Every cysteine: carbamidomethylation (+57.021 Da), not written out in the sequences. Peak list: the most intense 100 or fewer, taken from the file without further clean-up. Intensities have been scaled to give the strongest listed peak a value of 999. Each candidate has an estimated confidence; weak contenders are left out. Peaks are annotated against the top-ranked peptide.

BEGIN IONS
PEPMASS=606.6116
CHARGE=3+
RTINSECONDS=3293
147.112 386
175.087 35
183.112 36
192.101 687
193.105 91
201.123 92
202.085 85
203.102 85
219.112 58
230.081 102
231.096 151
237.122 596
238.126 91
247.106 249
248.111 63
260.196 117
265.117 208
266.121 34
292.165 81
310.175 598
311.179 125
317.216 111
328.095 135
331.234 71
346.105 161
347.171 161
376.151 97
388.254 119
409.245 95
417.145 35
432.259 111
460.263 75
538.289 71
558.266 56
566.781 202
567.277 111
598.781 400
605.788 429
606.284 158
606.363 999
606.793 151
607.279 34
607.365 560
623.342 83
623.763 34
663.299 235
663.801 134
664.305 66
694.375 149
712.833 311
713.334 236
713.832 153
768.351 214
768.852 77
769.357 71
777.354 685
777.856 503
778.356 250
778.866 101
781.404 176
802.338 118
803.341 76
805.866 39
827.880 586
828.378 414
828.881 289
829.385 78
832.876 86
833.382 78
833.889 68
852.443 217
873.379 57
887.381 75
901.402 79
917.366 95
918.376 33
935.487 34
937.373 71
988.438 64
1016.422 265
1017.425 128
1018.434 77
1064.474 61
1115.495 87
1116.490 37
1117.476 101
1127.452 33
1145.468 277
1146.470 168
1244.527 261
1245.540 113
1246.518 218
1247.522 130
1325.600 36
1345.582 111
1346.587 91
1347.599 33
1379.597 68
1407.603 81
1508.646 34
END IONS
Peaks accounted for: 777.354 y13(2+), 310.175 y2, 237.122 a2, 827.880 y14(2+), 777.856 y13(2+)+i, 828.378 y14(2+)+i, 147.112 y1, 712.833 y12(2+), 828.881 y14(2+)+2i, 778.356 y13(2+)+2i, 247.106 b2-H2O, 713.334 y12(2+)+i, 663.299 y11(2+), 768.351 y13-H2O(2+), 265.117 b2, 713.832 y12(2+)+2i, 663.801 y11(2+)+i, 311.179 y2+i, 376.151 b3-H2O, 409.245 y3, 238.126 a2+i, 292.165 y2-H2O, 829.385 y14(2+)+3i, 768.852 y13-H2O(2+)+i, 538.289 y4, 769.357 y13-H2O(2+)+2i, 664.305 y11(2+)+2i, 248.111 b2-H2O+i, 1325.600 y11, 266.121 b2+i, 1508.646 b13
Potential peptides: {"YTEVDGNRDTEEVYK": 0.99}
Mods: none
Chemical formula: C77H116N20O31
Theoretical neutral mass: 1816.8115 Da
Precursor mass error: +0.8 ppm
Matched intensity: 42%
Bonds covered: 8 of 14
Protein: Adenylate kinase (adk, P61115)
Position in protein: 190-204
Organism: Bdellovibrio bacteriovorus
Observed mass: 1816.813 Da
Stretches of unproven order: D5-E11

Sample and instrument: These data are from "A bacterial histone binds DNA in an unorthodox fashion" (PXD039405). Whole cell extracts or sucrose-gradient fractions digested with LysC/trypsin (iST PreOmics kit); nano-LC C18 with DMSO/formic acid gradients; data-dependent positive mode on Q Exactive (HCD) or LTQ Orbitrap Velos (CID); MaxQuant label-free quantification. Sample details: organism: Bdellovibrio bacteriovorus; material: cells; extract: whole cell extract; method: Q Exactive, HCD, 120 min gradient. Cleavage enzyme: trypsin. Fragmentation type: HCD.